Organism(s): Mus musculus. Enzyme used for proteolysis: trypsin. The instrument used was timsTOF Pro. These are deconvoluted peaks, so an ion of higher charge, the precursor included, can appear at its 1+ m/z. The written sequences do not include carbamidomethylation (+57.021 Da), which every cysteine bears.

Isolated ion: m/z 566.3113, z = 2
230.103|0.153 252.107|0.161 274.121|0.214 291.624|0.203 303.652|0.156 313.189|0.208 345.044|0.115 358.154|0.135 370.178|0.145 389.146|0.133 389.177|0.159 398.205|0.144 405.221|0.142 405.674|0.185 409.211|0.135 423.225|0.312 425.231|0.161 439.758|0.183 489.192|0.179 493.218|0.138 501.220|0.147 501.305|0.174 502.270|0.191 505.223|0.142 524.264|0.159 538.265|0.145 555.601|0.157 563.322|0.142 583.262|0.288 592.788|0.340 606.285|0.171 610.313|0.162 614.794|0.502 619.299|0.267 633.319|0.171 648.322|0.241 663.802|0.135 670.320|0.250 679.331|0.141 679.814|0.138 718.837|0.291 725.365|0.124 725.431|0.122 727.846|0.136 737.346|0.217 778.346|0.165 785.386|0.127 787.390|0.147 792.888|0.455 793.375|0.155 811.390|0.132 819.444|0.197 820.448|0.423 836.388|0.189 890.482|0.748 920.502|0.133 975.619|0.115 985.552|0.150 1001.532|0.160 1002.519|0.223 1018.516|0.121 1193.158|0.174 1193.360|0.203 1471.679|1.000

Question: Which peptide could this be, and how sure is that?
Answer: LQAPIWEFK
Match probability: 0.98
Next best: none found

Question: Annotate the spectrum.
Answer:
313.189 b3
423.225 y3
819.444 y6
820.448 b7-H2O
890.482 y7

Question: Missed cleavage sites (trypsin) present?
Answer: No.

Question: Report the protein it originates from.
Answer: Bis(monoacylglycero)phosphate synthase CLN5 (Cln5, Q3UMW8), residues 80 to 88.

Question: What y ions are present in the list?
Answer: y3, y6 and y7.